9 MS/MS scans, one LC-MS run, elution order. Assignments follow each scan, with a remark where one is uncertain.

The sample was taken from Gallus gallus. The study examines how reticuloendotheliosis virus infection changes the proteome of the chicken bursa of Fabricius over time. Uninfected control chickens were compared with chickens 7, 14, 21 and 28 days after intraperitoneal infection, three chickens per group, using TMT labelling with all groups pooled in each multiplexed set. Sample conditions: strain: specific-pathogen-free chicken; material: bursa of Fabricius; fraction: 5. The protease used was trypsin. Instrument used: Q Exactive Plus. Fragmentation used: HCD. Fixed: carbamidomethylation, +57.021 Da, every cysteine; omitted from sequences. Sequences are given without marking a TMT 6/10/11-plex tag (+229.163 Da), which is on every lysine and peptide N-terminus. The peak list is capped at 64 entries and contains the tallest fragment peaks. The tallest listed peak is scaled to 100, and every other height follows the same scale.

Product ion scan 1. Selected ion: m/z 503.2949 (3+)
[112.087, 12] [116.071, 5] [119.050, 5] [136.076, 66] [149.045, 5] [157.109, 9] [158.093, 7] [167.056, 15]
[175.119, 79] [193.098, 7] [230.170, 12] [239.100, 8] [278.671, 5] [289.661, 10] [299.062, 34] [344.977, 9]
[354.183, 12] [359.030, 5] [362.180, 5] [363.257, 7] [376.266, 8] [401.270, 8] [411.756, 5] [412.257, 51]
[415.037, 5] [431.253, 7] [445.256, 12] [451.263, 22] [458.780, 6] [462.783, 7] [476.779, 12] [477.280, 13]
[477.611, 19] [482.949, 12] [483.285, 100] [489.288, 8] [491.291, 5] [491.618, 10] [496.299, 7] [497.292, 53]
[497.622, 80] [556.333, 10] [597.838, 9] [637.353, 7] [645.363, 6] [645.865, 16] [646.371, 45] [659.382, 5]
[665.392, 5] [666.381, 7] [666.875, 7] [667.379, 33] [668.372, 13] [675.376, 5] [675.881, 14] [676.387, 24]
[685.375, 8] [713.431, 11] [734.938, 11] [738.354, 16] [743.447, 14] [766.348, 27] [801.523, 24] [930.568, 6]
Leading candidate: no peptide assigned

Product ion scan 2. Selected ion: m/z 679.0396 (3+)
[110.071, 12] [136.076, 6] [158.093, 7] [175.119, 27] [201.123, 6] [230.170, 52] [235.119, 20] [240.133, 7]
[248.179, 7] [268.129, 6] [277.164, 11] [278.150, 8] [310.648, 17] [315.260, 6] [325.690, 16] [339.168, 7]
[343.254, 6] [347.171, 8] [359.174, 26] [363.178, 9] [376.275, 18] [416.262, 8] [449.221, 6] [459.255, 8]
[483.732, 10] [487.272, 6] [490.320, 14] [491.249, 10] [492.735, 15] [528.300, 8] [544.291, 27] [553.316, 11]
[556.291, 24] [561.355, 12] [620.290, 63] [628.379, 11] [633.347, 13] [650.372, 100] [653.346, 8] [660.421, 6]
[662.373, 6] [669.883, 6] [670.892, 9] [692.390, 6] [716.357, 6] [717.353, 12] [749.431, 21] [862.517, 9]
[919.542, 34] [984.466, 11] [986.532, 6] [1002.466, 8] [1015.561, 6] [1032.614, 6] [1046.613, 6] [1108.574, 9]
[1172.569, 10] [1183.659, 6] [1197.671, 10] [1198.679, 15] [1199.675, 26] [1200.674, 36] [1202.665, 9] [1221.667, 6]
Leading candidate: M(ox)NEPPTSLGLVPHQIR at M+1
Probability: 99%
Mods: oxidation on M1; Molecular formula: C86[13C]4H149N24[15N]O26S; Cleavages seen: 11 of 15; Protein match: Ubiquitin-like modifier-activating enzyme ATG7 (ATG7, Q5ZKY2); Order not shown by the fragments: M1-N2, P5-S7, Q14-I15
Labelled peaks: y1 175.119, y3 416.262, y4 553.316, y4^2 277.164, y5 650.372, y5^2 325.690, y6 749.431, y7 862.517, y8 919.542, y9 1032.614, b2 491.249, b3 620.290, b4 717.353, b7 1002.466, b9 1172.569, y1-NH3 158.093, y5-NH3 633.347, b3-CH4SO 556.291, b4-CH4SO 653.346, b7-H2O 984.466, b9-CH4SO 1108.574, b10-CH4SO 1221.667, internal SL 201.123, internal PH 235.119, internal PHQ 363.178, imm H 110.071, cleaved tag 230.170

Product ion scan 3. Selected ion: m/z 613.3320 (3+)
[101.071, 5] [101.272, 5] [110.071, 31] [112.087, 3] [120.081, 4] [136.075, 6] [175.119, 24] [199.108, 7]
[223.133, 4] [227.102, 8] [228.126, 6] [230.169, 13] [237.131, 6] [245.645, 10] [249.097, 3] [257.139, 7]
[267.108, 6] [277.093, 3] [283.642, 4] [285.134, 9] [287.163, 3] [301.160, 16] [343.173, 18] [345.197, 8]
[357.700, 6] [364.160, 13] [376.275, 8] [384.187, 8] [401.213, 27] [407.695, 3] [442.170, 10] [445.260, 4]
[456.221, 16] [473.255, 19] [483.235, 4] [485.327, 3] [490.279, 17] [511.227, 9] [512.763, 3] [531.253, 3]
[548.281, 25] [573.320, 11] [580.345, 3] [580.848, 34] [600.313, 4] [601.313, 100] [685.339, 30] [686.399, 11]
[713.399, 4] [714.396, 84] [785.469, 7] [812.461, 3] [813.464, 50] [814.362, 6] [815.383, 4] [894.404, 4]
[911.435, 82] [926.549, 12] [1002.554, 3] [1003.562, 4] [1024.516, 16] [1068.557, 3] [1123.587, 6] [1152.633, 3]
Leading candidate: DQQLVLPEHFPER at M+1
Probability: 99%
Mods: only the fixed ones; Molecular formula: C80[13C]4H130N21[15N]O24; Cleavages seen: 11 of 12; Protein match: BTB domain-containing protein (KCTD12B, A0A1L1RYG0); Order not shown by the fragments: P11-E12
Labelled peaks: y1 175.119, y3 401.213, y4 548.281, y5 685.339, y5^2 343.173, y6^2 407.695, y7 911.435, y7^2 456.221, y8 1024.516, y8^2 512.763, y9 1123.587, b1 345.197, b2 473.255, b3 601.313, b4 714.396, b5 813.464, b6 926.549, b8 1152.633, y3-NH3 384.187, y4-NH3 531.253, y7-NH3 894.404, a2 445.260, a3 573.320, a4 686.399, a5 785.469, internal PE-CO 199.108, internal PE 227.102, internal EH-H2O 249.097, internal HF-CO 257.139, internal EH 267.108, internal HF 285.134, internal PEH 364.160, internal PEHF 511.227, imm Q 101.071, imm H 110.071, imm R-NH3 112.087, imm F 120.081, cleaved tag 230.169

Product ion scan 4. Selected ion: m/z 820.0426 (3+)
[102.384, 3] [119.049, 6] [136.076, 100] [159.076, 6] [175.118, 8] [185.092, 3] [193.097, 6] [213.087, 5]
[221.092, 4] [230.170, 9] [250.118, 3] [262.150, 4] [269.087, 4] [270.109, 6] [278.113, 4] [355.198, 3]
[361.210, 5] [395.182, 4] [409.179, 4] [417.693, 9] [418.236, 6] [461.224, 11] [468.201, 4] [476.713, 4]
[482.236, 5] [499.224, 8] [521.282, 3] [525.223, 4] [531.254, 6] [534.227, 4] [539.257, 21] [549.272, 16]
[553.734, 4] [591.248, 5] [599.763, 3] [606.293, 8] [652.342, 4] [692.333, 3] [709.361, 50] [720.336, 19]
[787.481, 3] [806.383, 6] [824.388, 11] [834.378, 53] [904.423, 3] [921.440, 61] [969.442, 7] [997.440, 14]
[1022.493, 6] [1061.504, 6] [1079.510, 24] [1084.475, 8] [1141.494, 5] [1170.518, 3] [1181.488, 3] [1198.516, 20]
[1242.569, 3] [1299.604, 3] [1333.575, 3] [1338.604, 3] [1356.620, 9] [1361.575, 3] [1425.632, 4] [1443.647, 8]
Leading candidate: MGMGNNYSGGYGTP(ox)DGLGGYSR at M+2
Probability: 90%
Mods: oxidation on P14; Molecular formula: C100[13C]4H155N28[15N]O36S2; Cleavages seen: 18 of 21; Order not shown by the fragments: G12-P14, G19-Y20
Labelled peaks: y1 175.118, y2 262.150, y4 482.236, y5 539.257, y6 652.342, y7 709.361, y8 824.388, b1 361.210, b2 418.236, b3 549.272, b4 606.293, b5 720.336, b6 834.378, b7 997.440, b8 1084.475, b9 1141.494, b10 1198.516, b11 1361.575, y7-NH3 692.333, y8-H2O 806.383, b10-NH3 1181.488, a3 521.282, a7 969.442, a10 1170.518, internal GT 159.076, internal GY-CO 193.097, internal GY 221.092, internal NY-CO 250.118, internal NY 278.113, imm Y 136.076, cleaved tag 230.170

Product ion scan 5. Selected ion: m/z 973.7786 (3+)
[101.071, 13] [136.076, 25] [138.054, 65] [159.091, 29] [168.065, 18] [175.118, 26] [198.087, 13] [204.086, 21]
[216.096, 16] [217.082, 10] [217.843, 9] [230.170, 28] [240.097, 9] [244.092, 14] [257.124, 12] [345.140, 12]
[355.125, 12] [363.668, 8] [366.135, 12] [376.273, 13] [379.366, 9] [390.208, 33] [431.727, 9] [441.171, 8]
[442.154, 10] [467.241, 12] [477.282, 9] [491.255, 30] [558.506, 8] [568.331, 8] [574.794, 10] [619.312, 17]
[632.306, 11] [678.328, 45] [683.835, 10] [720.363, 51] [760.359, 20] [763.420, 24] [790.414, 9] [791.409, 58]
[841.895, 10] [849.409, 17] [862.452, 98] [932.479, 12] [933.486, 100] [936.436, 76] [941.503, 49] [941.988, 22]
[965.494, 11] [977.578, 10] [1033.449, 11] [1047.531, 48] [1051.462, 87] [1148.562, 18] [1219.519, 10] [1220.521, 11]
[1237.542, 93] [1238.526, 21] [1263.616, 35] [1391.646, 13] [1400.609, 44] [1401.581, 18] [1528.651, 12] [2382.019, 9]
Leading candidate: TEW(diox)IAANTDQQYWDSETQTSQR
Probability: 85%
Other contenders: something else (confidence 15%)
Mods: dioxidation on W3; Molecular formula: C121[13C]4H184N33[15N]O47; Cleavages seen: 18 of 21; Order not shown by the fragments: T1-W3, S20-Q21
Labelled peaks: y1 175.118, y3 390.208, y4 491.255, y5 619.312, y6 720.363, y7 849.409, y8 936.436, y9 1051.462, y10 1237.542, y11 1400.609, y12 1528.651, b3 678.328, b4 791.409, b5 862.452, b6 933.486, b7 1047.531, b8 1148.562, b9 1263.616, b10 1391.646, y9-H2O 1033.449, y10-H2O 1219.519, y10-NH3 1220.521, a4 763.420, internal NT-H2O 198.087, internal NT 216.096, internal TD 217.082, internal DQ 244.092, internal QQ 257.124, internal TDQ 345.140, imm Q 101.071, imm Y 136.076, imm W 159.091, cleaved tag 230.170

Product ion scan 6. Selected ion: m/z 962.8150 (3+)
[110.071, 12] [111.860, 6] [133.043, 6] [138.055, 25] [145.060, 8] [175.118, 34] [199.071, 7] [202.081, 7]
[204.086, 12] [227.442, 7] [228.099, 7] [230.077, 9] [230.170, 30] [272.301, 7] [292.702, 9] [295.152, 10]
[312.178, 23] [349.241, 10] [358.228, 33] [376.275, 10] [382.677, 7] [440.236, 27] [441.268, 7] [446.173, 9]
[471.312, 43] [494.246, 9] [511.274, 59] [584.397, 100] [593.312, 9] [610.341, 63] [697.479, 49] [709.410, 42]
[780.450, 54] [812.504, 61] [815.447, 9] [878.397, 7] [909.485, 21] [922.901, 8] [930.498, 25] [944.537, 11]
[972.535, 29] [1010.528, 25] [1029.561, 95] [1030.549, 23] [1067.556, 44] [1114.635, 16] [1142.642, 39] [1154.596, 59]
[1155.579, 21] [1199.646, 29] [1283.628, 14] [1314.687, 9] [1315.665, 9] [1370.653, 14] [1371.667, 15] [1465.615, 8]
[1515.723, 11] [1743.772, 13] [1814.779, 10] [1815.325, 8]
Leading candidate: QLLLDCGLGN(deam)GGSSESGTEAVVAQHR at M+1
Probability: 90%
Mods: deamidation on N10; Molecular formula: C116[13C]4H198N35[15N]O44S; Cleavages seen: 22 of 25; Protein match: B-TFIID TATA-box binding protein associated factor 1 (BTAF1, A0A1D5P1T4); Order not shown by the fragments: G9-N10, G11-S13
Labelled peaks: y1 175.118, y2 312.178, y3 440.236, y4 511.274, y5 610.341, y6 709.410, y7 780.450, y8 909.485, y9 1010.528, y10 1067.556, y11 1154.596, y12 1283.628, y13 1370.653, y18 1743.772, b1 358.228, b2 471.312, b3 584.397, b4 697.479, b5 812.504, b6 972.535, b7 1029.561, b8 1142.642, b10 1314.687, y2-NH3 295.152, y4-NH3 494.246, y5-NH3 593.312, a6 944.537, internal GS 145.060, internal GGS 202.081, internal GN(deam)G 230.077, internal LDCG 446.173, imm H 110.071, imm C(cam) 133.043, cleaved tag 230.170, y13 iso1 1371.667

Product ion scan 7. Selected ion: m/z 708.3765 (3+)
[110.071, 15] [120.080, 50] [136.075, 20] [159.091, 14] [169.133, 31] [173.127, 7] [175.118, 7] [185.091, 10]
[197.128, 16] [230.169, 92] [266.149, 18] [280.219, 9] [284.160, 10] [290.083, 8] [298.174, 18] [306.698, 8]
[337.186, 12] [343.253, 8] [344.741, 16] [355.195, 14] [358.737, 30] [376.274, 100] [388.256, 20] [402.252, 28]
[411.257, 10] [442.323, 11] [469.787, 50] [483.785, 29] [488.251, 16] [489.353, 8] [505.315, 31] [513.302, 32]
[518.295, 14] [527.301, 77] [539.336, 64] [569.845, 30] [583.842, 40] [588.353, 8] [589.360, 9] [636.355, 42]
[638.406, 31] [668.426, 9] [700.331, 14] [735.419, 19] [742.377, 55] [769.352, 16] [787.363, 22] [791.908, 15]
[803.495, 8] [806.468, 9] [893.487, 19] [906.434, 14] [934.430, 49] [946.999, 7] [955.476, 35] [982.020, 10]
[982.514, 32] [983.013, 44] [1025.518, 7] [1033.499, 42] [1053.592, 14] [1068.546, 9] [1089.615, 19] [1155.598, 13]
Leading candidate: EEPDSFVPVSAVMEK at M+1
Probability: 99%
Mods: only the fixed ones; Molecular formula: C89[13C]8H154N18[15N]2O30S; Cleavages seen: 10 of 14; Order not shown by the fragments: E1-E2, P3-D4, P8-V9, S10-A11
Labelled peaks: y1 376.274, y2 505.315, y3 636.355, y4 735.419, y6 893.487, y8 1089.615, b2 488.251, b4 700.331, b5 787.363, b6 934.430, b7 1033.499, b5-H2O 769.352, a6 906.434, internal PVS-H2O 266.149, internal PVS 284.160, internal PVSA 355.195, imm F 120.080, cleaved tag 230.169

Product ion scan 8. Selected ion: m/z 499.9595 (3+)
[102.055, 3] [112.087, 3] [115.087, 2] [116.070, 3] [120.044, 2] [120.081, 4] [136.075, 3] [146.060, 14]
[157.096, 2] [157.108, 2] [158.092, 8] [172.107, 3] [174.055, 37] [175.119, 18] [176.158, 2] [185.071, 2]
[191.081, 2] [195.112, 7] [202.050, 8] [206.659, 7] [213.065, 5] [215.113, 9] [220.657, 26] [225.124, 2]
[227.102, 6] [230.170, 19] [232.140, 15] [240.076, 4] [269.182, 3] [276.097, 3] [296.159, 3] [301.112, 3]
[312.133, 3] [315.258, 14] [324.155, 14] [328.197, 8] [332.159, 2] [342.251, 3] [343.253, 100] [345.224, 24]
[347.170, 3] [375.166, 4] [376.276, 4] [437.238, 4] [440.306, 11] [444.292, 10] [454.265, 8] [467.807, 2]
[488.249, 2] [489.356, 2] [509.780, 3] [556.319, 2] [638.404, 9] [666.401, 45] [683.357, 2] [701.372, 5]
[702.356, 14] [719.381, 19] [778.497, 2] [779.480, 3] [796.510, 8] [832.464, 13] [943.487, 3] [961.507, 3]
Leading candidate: LPPELW(diox)GVLGR
Probability: 90%
Mods: dioxidation on W6; Molecular formula: C67[13C]4H113N16[15N]O18; Cleavages seen: 9 of 10; Protein match: Calpain small subunit (O42134); Order not shown by the fragments: W6-G7
Labelled peaks: y1 175.119, y2 232.140, y3 345.224, y4 444.292, y6 719.381, y7 832.464, y8 961.507, b1 343.253, b2 440.306, b4 666.401, b5 779.480, y1-H2O 157.108, y1-NH3 158.092, y2-NH3 215.113, y3-NH3 328.197, y6-NH3 702.356, a1 315.258, a4 638.404, internal GV 157.096, internal PP 195.112, internal PE 227.102, internal W(diox)G 276.097, internal PPE 324.155, internal LW(diox) 332.159, internal W(diox)GV 375.166, internal PPEL 437.238, internal LW(diox)GV 488.249, imm E 102.055, imm R-NH3 112.087, cleaved tag 230.170

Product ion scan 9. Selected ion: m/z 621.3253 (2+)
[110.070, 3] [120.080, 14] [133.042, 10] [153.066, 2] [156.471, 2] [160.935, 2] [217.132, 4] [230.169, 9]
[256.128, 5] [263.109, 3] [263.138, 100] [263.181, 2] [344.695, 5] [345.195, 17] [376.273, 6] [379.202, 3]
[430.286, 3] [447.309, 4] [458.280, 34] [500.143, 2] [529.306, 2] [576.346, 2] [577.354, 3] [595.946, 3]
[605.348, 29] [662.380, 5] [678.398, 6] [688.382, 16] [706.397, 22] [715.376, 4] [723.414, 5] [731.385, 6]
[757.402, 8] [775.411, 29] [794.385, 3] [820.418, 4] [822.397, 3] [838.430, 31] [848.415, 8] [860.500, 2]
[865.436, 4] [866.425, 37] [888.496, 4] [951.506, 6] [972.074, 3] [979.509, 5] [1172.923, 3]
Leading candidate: DLFTCIPF
Probability: 99%
Mods: only the fixed ones; Molecular formula: C56[13C]4H89N10[15N]O15S; Cleavages seen: 6 of 7; Protein match: Alpha-2-macroglobulin (A2M, A0A8V0ZSN0); Specificity: one end was not made by the enzyme; Order not shown by the fragments: P7-F8
Labelled peaks: y2 263.138, b1 345.195, b2 458.280, b3 605.348, b4 706.397, b5 866.425, b6 979.509, b4-H2O 688.382, b5-H2O 848.415, a2 430.286, a3 577.354, a4 678.398, a5 838.430, imm F 120.080, imm C(cam) 133.042, cleaved tag 230.169